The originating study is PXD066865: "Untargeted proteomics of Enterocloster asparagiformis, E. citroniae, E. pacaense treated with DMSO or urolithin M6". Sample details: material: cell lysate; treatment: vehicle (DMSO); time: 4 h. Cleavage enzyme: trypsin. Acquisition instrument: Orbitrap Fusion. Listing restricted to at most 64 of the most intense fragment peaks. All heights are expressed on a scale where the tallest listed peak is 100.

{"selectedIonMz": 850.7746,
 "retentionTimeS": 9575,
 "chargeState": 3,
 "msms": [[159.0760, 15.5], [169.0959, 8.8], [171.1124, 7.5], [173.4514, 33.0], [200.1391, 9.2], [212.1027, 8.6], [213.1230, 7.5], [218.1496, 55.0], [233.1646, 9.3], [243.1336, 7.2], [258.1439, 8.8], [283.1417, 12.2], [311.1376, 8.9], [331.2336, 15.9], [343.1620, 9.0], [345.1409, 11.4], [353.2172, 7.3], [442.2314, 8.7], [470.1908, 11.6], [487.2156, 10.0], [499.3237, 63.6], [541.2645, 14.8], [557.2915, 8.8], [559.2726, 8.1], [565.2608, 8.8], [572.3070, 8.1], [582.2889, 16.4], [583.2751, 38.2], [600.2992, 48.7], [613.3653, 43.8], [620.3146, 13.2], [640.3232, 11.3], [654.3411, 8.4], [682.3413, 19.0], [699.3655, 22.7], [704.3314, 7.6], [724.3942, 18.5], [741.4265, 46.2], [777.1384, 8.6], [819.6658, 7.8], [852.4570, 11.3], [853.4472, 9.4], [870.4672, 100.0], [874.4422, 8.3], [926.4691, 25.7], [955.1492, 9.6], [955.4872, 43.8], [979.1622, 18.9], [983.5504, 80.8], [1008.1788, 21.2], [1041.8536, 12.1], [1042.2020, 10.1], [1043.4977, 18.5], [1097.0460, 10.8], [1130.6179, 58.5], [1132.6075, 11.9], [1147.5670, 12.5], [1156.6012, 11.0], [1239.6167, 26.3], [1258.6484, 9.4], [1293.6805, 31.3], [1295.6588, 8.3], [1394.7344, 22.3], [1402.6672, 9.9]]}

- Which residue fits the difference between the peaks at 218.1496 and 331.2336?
  With a residue mass of 113.0841, leucine or isoleucine (L/I) matches the gap of 113.0840.

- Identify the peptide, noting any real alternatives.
  SAVDNIVSEQLTYFLEQNPAIAK
Certainty: confident, 99%
Next best: n/a

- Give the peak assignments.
  218.1496 [y2+], 331.2336 [y3+], 499.3237 [y5+], 613.3653 [y6+], 741.4265 [y7+], 870.4672 [y8+], 983.5504 [y9+], 1130.6179 [y10+], 1293.6805 [y11+], 1394.7344 [y12+], 926.4691 [y16++], 159.0760 [b2+], 258.1439 [b3+], 487.2156 [b5+], 600.2992 [b6+], 699.3655 [b7+], 1043.4977 [b10+], 200.1391 [y2-H2O+], 724.3942 [y7-NH3+], 852.4570 [y8-H2O+], 853.4472 [y8-NH3+], 874.4422 [y15-NH3++], 470.1908 [b5-NH3+], 582.2889 [b6-H2O+], 583.2751 [b6-NH3+], 682.3413 [b7-NH3+], 1239.6167 [b12-H2O+], 572.3070 [a6+], 169.0959 [internal PA], 171.1124 [internal AV], 212.1027 [internal NP], 243.1336 [internal LE], 283.1417 [internal NPA], 311.1376 [internal YF], 343.1620 [internal DNI], 345.1409 [internal SEQ], 353.2172 [internal PAIA], 442.2314 [internal VDNI]

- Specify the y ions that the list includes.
  y2, y3, y5, y6, y7, y8, y9, y10, y11, y12 and y16.

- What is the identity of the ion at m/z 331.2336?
  That's y3+ at m/z 331.2336, in other words the last 3 residues (IAK), charge 1+.